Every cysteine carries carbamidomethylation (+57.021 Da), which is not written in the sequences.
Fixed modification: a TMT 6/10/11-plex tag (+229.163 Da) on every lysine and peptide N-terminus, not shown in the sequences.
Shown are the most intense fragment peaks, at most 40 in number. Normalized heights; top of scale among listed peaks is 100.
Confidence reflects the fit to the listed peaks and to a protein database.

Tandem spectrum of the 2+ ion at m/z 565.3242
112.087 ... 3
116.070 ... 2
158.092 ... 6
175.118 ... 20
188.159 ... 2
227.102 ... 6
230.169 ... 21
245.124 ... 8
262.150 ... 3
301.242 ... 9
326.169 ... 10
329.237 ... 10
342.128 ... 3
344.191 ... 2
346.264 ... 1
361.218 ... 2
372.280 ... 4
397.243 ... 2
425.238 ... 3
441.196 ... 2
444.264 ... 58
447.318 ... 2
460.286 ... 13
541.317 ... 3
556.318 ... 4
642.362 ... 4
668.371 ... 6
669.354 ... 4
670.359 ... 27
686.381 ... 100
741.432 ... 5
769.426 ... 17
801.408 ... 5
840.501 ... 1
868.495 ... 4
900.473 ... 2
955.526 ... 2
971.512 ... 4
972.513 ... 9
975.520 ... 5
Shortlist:
#1 VDPEVVSR (99%)
Intensity explained: 92%; Backbone bonds with an ion: 7 of 7; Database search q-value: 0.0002; Protein: Uncharacterized protein (CHLRE_01g025400v5, A0A2K3E6E5); Order taken from the database: none
Explained peaks:
112.087 ... 3 [imm(R-NH3)]
116.070 ... 2 [?]
158.092 ... 6 [y1-NH3]
175.118 ... 20 [y1]
188.159 ... 2 [?]
227.102 ... 6 [int(PE)]
230.169 ... 21 [cleaved tag]
245.124 ... 8 [y2-NH3]
262.150 ... 3 [y2]
301.242 ... 9 [a1]
326.169 ... 10 [int(PEV)]
329.237 ... 10 [b1]
342.128 ... 3 [int(DPE)]
344.191 ... 2 [y3-NH3]
346.264 ... 1 [?]
361.218 ... 2 [y3]
372.280 ... 4 [?]
397.243 ... 2 [?]
425.238 ... 3 [int(PEVV)]
441.196 ... 2 [int(DPEV)]
444.264 ... 58 [b2]
447.318 ... 2 [?]
460.286 ... 13 [y4]
541.317 ... 3 [b3]
556.318 ... 4 [precursor-H2O^2]
642.362 ... 4 [a4]
668.371 ... 6 [y6-H2O]
669.354 ... 4 [y6-NH3]
670.359 ... 27 [b4]
686.381 ... 100 [y6]
741.432 ... 5 [a5]
769.426 ... 17 [b5]
801.408 ... 5 [y7]
840.501 ... 1 [a6]
868.495 ... 4 [b6]
900.473 ... 2 [?]
955.526 ... 2 [b7]
971.512 ... 4 [?]
972.513 ... 9 [?]
975.520 ... 5 [?]

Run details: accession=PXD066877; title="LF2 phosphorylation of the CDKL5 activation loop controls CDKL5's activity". Sample from Chlamydomonas reinhardtii. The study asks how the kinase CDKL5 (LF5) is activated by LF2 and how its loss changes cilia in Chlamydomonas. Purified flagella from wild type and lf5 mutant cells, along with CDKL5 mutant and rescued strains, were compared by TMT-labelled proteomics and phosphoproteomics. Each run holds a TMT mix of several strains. Sample details: method: TMT 6-plex, Q Exactive Plus. The peptides come from proteins digested with trypsin. Fragmentation was carried out by HCD.